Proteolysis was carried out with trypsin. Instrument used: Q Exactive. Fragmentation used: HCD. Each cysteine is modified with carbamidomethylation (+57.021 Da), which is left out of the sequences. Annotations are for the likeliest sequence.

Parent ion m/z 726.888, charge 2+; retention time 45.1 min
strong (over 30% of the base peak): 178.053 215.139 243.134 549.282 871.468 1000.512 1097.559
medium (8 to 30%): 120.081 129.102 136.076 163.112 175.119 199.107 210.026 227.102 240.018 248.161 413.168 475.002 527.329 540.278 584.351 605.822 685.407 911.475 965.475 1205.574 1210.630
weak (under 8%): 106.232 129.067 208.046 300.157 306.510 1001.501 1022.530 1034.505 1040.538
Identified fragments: 175.119 (y(1)), 527.329 (y(5)), 584.351 (y(6)), 685.407 (y(7)), 871.468 (y(9)), 1000.512 (y(10)), 1097.559 (y(11)), 549.282 (y(11)++), 1210.630 (y(12)), 605.822 (y(12)++), 243.134 (b(2)), 540.278 (y(11)-H2O++), 215.139 (a(2)), 199.107 (PE-CO internal), 227.102 (PE internal), 413.168 (PEGE internal)
Proposed peptide: LELPEGETGPAAIR (99%)
Modifications: none
Formula: C63H105N17O22
Calculated mass: 1451.7620 Da
Stretches of unproven order: L1-E2, G6-E7, P10-I13